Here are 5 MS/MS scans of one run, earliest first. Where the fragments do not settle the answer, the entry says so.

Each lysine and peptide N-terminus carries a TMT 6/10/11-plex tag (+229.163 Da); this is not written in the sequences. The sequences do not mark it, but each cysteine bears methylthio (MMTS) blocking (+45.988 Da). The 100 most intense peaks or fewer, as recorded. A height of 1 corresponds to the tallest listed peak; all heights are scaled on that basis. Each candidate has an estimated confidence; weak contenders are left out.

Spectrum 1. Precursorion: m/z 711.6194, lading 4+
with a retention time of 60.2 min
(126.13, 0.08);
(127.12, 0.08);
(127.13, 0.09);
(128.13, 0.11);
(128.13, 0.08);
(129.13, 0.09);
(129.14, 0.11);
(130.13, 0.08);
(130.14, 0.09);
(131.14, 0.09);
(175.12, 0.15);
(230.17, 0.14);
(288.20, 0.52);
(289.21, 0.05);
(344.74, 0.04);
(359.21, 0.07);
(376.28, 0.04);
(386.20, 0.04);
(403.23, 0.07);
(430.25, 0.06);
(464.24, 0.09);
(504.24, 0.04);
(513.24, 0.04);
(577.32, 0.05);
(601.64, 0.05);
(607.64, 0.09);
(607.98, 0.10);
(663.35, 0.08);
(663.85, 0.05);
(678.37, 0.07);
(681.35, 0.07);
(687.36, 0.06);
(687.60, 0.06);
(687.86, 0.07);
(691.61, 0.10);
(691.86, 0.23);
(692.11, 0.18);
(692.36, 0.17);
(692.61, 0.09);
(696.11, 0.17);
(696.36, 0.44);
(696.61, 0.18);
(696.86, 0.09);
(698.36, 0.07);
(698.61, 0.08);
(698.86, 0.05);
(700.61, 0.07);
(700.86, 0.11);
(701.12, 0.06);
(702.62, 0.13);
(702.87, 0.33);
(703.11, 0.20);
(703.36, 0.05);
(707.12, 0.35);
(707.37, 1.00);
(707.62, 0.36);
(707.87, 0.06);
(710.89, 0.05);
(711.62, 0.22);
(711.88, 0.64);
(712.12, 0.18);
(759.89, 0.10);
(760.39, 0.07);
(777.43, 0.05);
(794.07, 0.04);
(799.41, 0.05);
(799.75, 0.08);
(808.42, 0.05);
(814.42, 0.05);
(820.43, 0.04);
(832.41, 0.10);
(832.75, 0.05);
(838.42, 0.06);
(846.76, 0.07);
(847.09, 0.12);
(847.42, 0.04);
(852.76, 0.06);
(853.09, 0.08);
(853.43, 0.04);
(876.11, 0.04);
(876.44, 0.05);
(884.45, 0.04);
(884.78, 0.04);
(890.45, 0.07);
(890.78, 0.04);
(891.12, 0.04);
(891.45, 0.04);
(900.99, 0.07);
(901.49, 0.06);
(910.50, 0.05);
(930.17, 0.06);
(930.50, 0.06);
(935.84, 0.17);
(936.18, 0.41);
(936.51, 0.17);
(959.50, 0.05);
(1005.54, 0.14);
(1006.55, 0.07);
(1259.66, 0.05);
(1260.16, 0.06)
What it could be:
1. EAFTVIDQNRDGIIDKEDLR plus a calcium ion in place of two protons (+37.947 Da), site not determined (90%)
Annotated peaks: reporter at 126.13 | reporter at 127.12 | reporter at 127.13 | reporter at 128.13 | reporter at 128.13 | reporter at 129.13 | reporter at 129.14 | reporter at 130.13 | reporter at 130.14 | reporter at 131.14 | y1 at 175.12 | intact tag at 230.17 | y2 at 288.20 | y2 isotope at 289.21 | b1 at 359.21 | y3-NH3 at 386.20 | y3 at 403.23 | b2 at 430.25 | b3 at 577.32 | b4 at 678.37 | prec-H2O 4+ at 707.12 | prec-NH3 4+ at 707.37 | prec-NH3 4+ isotope at 707.62 | prec-NH3 4+ 2nd isotope at 707.87 | prec 4+ at 711.62 | prec 4+ isotope at 711.88 | prec 4+ 2nd isotope at 712.12 | b5 at 777.43 | b17 3+ at 814.42 | b18 3+ at 852.76 | b18 3+ isotope at 853.09 | b18 3+ 2nd isotope at 853.43 | b19 3+ at 890.45 | b19 3+ isotope at 890.78 | b19 3+ 2nd isotope at 891.12 | b19 3+ 3rd isotope at 891.45 | b7 at 1005.54 | b7 isotope at 1006.55

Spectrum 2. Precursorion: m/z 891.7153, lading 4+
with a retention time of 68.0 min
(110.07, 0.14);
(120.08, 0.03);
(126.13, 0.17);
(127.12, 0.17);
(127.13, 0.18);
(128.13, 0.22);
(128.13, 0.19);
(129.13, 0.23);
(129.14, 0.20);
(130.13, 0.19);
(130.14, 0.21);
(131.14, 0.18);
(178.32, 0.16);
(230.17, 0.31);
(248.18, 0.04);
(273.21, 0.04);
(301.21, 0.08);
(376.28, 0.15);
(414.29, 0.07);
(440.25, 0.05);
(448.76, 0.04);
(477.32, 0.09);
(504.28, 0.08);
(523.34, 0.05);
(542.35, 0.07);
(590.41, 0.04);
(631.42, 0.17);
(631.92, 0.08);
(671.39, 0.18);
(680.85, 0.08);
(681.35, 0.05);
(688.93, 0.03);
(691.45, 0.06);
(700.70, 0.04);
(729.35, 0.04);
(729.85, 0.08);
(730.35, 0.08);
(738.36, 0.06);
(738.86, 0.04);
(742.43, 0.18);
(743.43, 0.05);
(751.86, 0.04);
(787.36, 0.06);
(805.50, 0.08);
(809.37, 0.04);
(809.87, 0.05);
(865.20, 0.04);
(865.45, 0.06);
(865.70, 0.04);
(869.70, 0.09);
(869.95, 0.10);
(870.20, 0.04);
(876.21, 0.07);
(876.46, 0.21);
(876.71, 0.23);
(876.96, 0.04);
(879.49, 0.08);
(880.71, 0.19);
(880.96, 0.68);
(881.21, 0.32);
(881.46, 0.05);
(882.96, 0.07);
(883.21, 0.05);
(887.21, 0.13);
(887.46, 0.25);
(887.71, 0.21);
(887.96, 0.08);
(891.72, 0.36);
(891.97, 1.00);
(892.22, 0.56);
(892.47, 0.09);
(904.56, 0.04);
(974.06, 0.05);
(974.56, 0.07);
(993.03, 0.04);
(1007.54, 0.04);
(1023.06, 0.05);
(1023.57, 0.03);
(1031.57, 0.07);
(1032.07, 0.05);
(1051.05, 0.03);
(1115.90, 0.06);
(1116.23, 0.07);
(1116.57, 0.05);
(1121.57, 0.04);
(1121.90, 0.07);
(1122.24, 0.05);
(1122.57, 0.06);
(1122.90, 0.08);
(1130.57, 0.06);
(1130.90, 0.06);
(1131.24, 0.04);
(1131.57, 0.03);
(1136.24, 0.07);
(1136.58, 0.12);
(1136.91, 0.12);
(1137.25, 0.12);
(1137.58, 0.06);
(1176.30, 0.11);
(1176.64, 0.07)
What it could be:
1. ALQEAHQQTLDDLQAEEDKVNTLTK and a calcium ion in place of two protons (+37.947 Da), position not fixed by the fragments (90%)
Annotated peaks: imm H at 110.07 | reporter at 126.13 | reporter at 127.12 | reporter at 127.13 | reporter at 128.13 | reporter at 128.13 | reporter at 129.13 | reporter at 129.14 | reporter at 130.13 | reporter at 130.14 | reporter at 131.14 | intact tag at 230.17 | a1 at 273.21 | b1 at 301.21 | y1 at 376.28 | b2 at 414.29 | b6 2+ at 440.25 | y2 at 477.32 | b7 2+ at 504.28 | b3 at 542.35 | y3 at 590.41 | y7 2+ at 631.42 | y7 2+ isotope at 631.92 | b4 at 671.39 | y8 2+ at 688.93 | y4 at 691.45 | b5 at 742.43 | b5 isotope at 743.43 | b11 2+ at 751.86 | y5 at 805.50 | b12 2+ at 809.37 | b12 2+ isotope at 809.87 | b6 at 879.49 | prec-H2O 4+ at 887.21 | prec-NH3 4+ at 887.46 | prec-NH3 4+ isotope at 887.71 | prec-NH3 4+ 2nd isotope at 887.96 | prec 4+ at 891.72 | prec 4+ isotope at 891.97 | prec 4+ 2nd isotope at 892.22 | prec 4+ 3rd isotope at 892.47 | y6 at 904.56 | y13 2+ at 974.06 | y13 2+ isotope at 974.56 | b7 at 1007.54 | y14-NH3 2+ at 1023.06 | y14-NH3 2+ isotope at 1023.57 | y14 2+ at 1031.57 | y14 2+ isotope at 1032.07

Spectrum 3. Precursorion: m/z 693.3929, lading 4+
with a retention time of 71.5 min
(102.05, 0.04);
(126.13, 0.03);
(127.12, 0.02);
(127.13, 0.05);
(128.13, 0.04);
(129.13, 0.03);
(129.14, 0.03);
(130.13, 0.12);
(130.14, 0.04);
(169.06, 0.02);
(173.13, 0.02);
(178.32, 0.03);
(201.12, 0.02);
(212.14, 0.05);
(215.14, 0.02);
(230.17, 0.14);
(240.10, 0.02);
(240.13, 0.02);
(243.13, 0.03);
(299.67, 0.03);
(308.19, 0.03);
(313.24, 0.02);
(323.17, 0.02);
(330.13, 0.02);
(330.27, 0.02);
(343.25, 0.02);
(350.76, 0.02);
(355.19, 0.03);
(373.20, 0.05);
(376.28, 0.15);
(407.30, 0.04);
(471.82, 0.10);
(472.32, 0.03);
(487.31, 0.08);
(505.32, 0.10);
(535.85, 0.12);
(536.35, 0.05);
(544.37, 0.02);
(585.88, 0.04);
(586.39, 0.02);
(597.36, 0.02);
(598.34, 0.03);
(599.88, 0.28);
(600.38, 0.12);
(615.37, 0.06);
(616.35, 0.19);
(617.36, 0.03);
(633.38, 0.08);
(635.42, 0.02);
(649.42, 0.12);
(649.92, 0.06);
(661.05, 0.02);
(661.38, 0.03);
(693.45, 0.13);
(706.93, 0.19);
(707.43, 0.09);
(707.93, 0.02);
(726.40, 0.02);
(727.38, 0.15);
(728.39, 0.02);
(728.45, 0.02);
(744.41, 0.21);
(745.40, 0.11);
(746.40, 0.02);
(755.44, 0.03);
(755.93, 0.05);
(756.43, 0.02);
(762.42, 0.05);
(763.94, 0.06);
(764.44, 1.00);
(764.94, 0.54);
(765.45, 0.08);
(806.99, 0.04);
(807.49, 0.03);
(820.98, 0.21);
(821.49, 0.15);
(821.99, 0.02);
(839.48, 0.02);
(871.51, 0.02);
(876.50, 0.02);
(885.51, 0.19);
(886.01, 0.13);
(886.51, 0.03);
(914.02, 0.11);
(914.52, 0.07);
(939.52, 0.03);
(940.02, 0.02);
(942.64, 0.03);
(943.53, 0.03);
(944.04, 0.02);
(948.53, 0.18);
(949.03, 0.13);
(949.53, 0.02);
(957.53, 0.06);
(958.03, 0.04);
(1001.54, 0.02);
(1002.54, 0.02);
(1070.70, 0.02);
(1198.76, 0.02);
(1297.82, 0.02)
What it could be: unassigned

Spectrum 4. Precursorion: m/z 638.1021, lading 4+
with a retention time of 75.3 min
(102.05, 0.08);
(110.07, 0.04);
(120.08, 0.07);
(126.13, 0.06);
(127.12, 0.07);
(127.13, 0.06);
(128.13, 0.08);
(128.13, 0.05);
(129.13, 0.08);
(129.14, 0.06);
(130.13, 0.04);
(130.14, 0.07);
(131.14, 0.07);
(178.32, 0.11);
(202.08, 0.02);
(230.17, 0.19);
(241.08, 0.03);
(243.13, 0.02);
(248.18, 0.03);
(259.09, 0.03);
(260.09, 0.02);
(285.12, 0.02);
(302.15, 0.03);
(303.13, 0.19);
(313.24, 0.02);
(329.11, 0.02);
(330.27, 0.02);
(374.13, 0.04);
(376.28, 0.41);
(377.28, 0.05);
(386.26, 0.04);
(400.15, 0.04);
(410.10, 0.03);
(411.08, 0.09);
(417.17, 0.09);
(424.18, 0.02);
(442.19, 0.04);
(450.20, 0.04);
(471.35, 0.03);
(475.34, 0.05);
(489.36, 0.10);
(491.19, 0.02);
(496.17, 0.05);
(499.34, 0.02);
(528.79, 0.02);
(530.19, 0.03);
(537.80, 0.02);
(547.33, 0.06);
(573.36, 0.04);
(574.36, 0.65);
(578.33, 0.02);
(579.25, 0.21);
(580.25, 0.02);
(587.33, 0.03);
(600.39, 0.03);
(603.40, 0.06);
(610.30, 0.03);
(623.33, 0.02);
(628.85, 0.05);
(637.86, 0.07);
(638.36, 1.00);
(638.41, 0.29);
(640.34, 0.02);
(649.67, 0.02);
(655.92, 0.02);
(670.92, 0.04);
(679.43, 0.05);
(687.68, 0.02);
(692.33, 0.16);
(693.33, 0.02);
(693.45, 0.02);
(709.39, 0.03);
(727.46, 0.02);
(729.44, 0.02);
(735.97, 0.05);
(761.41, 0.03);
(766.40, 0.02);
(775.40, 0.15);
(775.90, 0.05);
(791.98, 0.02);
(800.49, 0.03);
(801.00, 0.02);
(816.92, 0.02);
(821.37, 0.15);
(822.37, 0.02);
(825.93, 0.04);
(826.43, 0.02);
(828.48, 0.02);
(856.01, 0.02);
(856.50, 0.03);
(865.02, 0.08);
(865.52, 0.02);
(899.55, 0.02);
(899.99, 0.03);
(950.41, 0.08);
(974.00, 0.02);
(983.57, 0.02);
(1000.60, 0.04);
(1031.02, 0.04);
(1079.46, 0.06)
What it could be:
1. CAELEEELKTVT[-18.0106]NNLK (80%)
2. CAELEEELKT[-18.0106]VTNNLK (5%)
3. other (15%)
Annotated peaks (top candidate): imm E at 102.05 | reporter at 126.13 | reporter at 127.12 | reporter at 127.13 | reporter at 128.13 | reporter at 128.13 | reporter at 129.13 | reporter at 129.14 | reporter at 130.13 | reporter at 130.14 | reporter at 131.14 | intact tag at 230.17 | int. EE-H2O at 241.08 | int. EL at 243.13 | int. EE at 259.09 | y1 at 376.28 | y1 isotope at 377.28 | b2 at 450.20 | y2-H2O at 471.35 | y2 at 489.36 | b3 at 579.25 | b3 isotope at 580.25 | int. ELK at 600.39 | y3 at 603.40 | y8-NH3 2+ at 670.92 | y8 2+ at 679.43 | b4 at 692.33 | b4 isotope at 693.33 | y9-NH3 2+ at 727.46 | int. EELK at 729.44 | y9 2+ at 735.97 | b9-H2O 2+ at 766.40 | b9 2+ at 775.40 | b9 2+ isotope at 775.90 | y10-NH3 2+ at 791.98 | b10-H2O 2+ at 816.92 | b5 at 821.37 | b5 isotope at 822.37 | b10 2+ at 825.93 | b10 2+ isotope at 826.43 | y11-H2O 2+ at 856.01 | y11-NH3 2+ at 856.50 | y11 2+ at 865.02 | y11 2+ isotope at 865.52 | y6 at 899.55 | b6 at 950.41 | b13 2+ at 974.00 | y7-NH3 at 983.57 | y7 at 1000.60 | b14 2+ at 1031.02 | b7 at 1079.46

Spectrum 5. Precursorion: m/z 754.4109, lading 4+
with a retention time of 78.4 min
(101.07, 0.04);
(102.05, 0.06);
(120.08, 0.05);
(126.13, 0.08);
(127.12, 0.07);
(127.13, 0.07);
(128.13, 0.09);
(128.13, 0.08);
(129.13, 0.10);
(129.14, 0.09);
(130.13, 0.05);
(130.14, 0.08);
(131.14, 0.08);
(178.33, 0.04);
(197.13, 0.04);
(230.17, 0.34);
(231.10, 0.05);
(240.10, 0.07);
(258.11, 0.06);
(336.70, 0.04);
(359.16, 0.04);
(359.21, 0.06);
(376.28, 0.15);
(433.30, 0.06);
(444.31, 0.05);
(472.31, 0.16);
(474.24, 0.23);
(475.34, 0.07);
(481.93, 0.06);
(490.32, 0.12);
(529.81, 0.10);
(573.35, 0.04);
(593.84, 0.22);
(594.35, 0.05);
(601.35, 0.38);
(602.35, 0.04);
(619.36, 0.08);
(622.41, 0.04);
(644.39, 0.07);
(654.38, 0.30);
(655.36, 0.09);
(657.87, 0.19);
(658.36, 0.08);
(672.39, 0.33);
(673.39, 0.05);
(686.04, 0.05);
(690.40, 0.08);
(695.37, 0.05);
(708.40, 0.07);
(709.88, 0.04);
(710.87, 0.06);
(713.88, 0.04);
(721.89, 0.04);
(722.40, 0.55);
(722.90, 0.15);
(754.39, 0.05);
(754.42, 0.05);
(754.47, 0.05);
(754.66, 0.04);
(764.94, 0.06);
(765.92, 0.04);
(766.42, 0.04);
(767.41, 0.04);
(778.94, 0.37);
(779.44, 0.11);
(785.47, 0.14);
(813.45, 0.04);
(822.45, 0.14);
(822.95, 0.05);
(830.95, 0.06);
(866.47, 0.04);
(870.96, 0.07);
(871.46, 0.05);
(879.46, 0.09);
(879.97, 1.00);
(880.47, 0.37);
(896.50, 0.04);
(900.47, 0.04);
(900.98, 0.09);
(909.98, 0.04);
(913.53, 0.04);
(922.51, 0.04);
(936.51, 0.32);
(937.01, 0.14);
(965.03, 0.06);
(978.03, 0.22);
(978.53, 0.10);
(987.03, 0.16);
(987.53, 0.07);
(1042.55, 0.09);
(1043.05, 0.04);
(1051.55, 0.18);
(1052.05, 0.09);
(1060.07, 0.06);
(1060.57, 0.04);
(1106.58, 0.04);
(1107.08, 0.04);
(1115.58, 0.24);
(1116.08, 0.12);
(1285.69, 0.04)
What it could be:
1. ENKNLQQ[-17.0265]EISDLTEQIAEGGK (15%)
2. ENKNLQ[-17.0265]QEISDLTEQIAEGGK (15%)
3. EN[-17.0265]KNLQQEISDLTEQIAEGGK (15%)
4. ENKN[-17.0265]LQQEISDLTEQIAEGGK (15%)
5. other (40%)
Annotated peaks (top candidate): imm Q at 101.07 | imm E at 102.05 | reporter at 126.13 | reporter at 127.12 | reporter at 127.13 | reporter at 128.13 | reporter at 128.13 | reporter at 129.13 | reporter at 129.14 | reporter at 130.13 | reporter at 130.14 | reporter at 131.14 | intact tag at 230.17 | int. AEG-H2O at 240.10 | int. AEG at 258.11 | y5-H2O 2+ at 336.70 | int. TEQ at 359.16 | b1 at 359.21 | y1 at 376.28 | y2 at 433.30 | y3-H2O at 472.31 | y3 at 490.32 | y4-H2O at 601.35 | y4-H2O isotope at 602.35 | y4 at 619.36 | y5-H2O at 672.39 | y5-H2O isotope at 673.39 | y5 at 690.40 | y11 2+ at 695.37 | y6-H2O at 785.47 | b10 2+ at 813.45 | b11 2+ at 870.96 | b11 2+ isotope at 871.46 | y7-H2O at 913.53 | b13 2+ at 978.03 | b13 2+ isotope at 978.53 | b14 2+ at 1042.55 | b14 2+ isotope at 1043.05 | b15 2+ at 1106.58 | b15 2+ isotope at 1107.08

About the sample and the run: The sample was obtained from Mus musculus. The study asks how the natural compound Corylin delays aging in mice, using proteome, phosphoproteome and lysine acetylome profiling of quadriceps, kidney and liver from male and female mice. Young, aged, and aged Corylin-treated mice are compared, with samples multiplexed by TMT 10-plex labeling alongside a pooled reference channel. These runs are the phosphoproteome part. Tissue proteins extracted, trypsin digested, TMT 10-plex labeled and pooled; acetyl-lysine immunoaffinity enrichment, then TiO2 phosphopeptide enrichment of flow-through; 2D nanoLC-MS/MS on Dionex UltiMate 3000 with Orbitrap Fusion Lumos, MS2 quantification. Sample conditions: strain: C57BL/6J; material: quadriceps muscle; extract: TiO2 phosphopeptide enrichment (acetyl-lysine flow-through); sex: female; mixed groups: young, aged, aged + Corylin, pooled reference. Enzyme: trypsin. Tandem mass spectra were obtained on Orbitrap Fusion Lumos.